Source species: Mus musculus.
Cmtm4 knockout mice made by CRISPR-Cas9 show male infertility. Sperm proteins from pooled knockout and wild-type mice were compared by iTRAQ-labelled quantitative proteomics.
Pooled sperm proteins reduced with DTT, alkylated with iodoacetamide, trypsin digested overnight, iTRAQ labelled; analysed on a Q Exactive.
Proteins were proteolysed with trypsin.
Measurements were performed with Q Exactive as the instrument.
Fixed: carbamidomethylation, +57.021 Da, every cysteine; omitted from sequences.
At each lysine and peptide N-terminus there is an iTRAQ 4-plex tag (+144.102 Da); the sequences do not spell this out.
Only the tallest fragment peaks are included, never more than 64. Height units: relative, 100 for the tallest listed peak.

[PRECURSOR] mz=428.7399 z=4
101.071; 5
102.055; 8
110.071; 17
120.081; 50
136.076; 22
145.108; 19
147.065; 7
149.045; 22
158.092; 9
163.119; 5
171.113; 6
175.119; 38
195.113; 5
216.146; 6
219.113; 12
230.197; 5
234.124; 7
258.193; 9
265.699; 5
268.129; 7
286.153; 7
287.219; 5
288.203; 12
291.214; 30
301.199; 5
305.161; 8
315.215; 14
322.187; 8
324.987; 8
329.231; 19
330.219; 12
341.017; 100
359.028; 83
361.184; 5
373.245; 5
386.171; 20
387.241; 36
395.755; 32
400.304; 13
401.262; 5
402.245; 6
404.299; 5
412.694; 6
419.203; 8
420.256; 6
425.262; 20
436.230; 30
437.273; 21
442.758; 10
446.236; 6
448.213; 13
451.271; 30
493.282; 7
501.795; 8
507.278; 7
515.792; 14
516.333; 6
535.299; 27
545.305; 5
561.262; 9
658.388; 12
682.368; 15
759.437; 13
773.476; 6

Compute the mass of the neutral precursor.
1710.930 Da, from (m/z − 1.00728) × 4.

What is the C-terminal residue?
R = arginine.

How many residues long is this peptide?
The peptide is 11 residues long.

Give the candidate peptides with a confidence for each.
1) LKENQEFVNFR - 0.99

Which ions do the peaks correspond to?
- y1, 175.119
- y2, 322.187
- y3, 436.230
- y4, 535.299
- y5, 682.368
- b1, 258.193
- b2(2+), 265.699
- b3(2+), 330.219
- b4, 773.476
- b4(2+), 387.241
- b5(2+), 451.271
- b6(2+), 515.792
- y1-NH3, 158.092
- y2-NH3, 305.161
- y3-NH3, 419.203
- b5-NH3(2+), 442.758
- b6-NH3(2+), 507.278
- a1, 230.197
- FVN internal, 361.184
- immonium Q, 101.071
- immonium E, 102.055
- immonium F, 120.081
- intact tag, 145.108

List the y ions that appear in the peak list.
y1, y2, y3, y4 and y5.

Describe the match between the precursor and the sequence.
By calculation the m/z is 428.7397, which means an error of +0.5 ppm.

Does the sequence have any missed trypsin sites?
1 missed: after K2.